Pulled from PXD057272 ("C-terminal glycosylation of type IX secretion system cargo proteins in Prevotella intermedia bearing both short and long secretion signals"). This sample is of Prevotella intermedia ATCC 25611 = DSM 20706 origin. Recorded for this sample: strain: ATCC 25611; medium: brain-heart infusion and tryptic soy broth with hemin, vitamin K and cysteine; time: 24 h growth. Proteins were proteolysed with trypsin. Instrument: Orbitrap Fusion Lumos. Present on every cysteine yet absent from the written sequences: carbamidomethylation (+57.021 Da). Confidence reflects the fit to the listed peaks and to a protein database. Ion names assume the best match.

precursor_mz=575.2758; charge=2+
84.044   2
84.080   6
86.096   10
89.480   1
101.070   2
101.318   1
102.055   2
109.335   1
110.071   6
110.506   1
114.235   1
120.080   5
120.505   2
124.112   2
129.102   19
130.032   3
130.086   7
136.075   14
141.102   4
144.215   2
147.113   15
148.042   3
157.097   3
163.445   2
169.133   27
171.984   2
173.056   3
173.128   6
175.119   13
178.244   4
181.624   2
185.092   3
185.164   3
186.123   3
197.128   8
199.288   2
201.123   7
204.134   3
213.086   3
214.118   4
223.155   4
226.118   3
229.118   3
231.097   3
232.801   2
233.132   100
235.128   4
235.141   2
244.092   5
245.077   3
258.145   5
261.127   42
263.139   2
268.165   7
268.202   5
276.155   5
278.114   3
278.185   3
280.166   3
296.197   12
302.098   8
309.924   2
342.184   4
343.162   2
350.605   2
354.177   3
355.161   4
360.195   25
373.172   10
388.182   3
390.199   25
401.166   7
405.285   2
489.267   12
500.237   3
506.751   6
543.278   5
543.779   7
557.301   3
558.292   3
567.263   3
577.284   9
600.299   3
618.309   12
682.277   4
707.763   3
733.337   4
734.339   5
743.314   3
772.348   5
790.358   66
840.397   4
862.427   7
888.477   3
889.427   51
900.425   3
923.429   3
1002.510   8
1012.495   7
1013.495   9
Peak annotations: 147.113 is y(1); 276.155 is y(2); 390.199 is y(3); 489.267 is y(4); 618.309 is y(5); 733.337 is y(6); 790.358 is y(7); 889.427 is y(8); 1002.510 is y(9); 261.127 is b(2); 360.195 is b(3); 129.102 is y(1)-18; 130.086 is y(1)-17; 258.145 is y(2)-18; 373.172 is y(3)-17; 600.299 is y(5)-18; 772.348 is y(7)-18; 197.128 is b(2)-64; 296.197 is b(3)-64; 342.184 is b(3)-18; 233.132 is a(2); 543.278 is precursor-64(2+); 157.097 is int VG; 173.056 is int GD; 186.123 is int VN-28; 201.123 is int EV-28; 214.118 is int VN; 229.118 is int EV; 244.092 is int NE; 245.077 is int DE; 302.098 is int GDE; 343.162 is int EVN; 401.166 is int VGDE; 84.044 is imm E-18; 84.080 is imm K-17; 86.096 is imm L/I; 102.055 is imm E
Interpretation: M[+15.9949]LVGDEVNEK, probability 99%
Mods: oxidation on M1; Molecular formula: C47H80N12O19S; Monoisotopic mass: 1148.5383 Da; Share of listed intensity explained: 66%; Cleavages seen: 9 of 9; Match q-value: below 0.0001; Observed mass: 1148.537 Da